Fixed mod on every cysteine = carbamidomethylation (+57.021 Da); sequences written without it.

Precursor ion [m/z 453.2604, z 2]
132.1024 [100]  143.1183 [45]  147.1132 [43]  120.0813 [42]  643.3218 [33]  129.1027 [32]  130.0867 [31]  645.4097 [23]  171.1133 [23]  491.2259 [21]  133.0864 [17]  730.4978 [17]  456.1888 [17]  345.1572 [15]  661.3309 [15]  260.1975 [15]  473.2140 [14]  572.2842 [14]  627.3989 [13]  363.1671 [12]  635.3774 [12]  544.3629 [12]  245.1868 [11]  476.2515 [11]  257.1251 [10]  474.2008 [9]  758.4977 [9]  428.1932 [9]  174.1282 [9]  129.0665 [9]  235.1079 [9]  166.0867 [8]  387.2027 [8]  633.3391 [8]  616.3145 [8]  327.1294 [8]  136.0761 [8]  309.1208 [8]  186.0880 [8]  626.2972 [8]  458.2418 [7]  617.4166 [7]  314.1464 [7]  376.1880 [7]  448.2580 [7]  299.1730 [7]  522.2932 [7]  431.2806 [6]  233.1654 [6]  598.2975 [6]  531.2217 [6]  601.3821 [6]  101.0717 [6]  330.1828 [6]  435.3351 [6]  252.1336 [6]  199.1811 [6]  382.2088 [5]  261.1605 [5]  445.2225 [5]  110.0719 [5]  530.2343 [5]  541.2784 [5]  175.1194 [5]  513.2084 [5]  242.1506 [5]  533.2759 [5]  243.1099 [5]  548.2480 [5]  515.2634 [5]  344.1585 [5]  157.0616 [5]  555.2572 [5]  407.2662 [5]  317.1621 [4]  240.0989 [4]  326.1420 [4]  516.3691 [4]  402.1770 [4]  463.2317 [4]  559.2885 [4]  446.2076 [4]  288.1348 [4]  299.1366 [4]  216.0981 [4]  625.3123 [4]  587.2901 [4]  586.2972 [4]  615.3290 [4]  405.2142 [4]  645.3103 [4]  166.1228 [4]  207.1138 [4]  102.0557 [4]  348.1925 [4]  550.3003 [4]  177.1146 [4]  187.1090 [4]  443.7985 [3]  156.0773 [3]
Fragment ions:
132.1024: y1
245.1868: y2
186.0880: b2
257.1251: b3
344.1585: b4
491.2259: b5
661.3309: b7
240.0989: b3-NH3
327.1294: b4-NH3
473.2140: b5-H2O
474.2008: b5-NH3
586.2972: b6-H2O
587.2901: b6-NH3
643.3218: b7-H2O
101.0717: a1
463.2317: a5
633.3391: a7
216.0981: int(GAS)
330.1828: int(SFL-H2O)
348.1925: int(SFL)
363.1671: int(GASF)
405.2142: int(SFLG)
120.0813: F immonium
Call: QGASFLGIL (confidence 50%) / QGASFIGIL (confidence 50%)
Leucine and isoleucine cannot be told apart here.
Neutral mass: 904.506 Da

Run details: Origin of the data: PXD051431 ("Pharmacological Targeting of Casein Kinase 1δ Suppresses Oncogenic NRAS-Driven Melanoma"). organism=Homo sapiens. Recorded for this sample: strain: SK-MEL-103; material: cells; treatment: bait: FLAG-S-NRAS Q61R; extract: tandem affinity purification (anti-FLAG then S-protein). Protein cleavage by trypsin. Tandem mass spectra were obtained on Q Exactive by means of HCD fragmentation.